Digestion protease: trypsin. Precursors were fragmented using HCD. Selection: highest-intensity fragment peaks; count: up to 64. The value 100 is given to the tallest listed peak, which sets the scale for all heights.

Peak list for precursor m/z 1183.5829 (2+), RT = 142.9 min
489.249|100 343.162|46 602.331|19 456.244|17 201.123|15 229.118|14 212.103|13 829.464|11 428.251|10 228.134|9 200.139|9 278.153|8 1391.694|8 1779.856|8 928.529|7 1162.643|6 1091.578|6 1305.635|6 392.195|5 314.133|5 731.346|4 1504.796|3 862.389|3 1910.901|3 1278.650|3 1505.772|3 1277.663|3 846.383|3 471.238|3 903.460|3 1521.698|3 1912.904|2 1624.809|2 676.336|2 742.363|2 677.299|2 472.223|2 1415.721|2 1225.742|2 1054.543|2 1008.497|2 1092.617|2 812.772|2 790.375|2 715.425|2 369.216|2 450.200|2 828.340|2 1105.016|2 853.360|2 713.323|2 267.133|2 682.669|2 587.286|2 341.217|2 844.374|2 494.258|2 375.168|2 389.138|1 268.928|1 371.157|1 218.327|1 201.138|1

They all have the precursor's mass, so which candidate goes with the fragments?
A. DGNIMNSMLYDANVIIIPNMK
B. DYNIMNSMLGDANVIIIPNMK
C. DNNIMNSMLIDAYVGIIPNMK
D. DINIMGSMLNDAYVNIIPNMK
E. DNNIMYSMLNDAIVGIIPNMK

DINIMGSMLNDAYVNIIPNMK, listed as D.

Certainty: 99%
Peak labels: 278.153: y2; 392.195: y3; 489.249: y4; 602.331: y5; 715.425: y6; 829.464: y7; 928.529: y8; 1091.578: y9; 1162.643: y10; 1277.663: y11; 1391.694: y12; 1504.796: y13; 1779.856: y16; 1910.901: y17; 229.118: b2; 343.162: b3; 456.244: b4; 587.286: b5; 731.346: b7; 862.389: b8; 375.168: y3-NH3; 471.238: y4-H2O; 472.223: y4-NH3; 713.323: b7-H2O; 844.374: b8-H2O; 201.123: a2; 428.251: a4; 200.139: internal IN-CO; 212.103: internal PN; 228.134: internal IN; 341.217: internal INI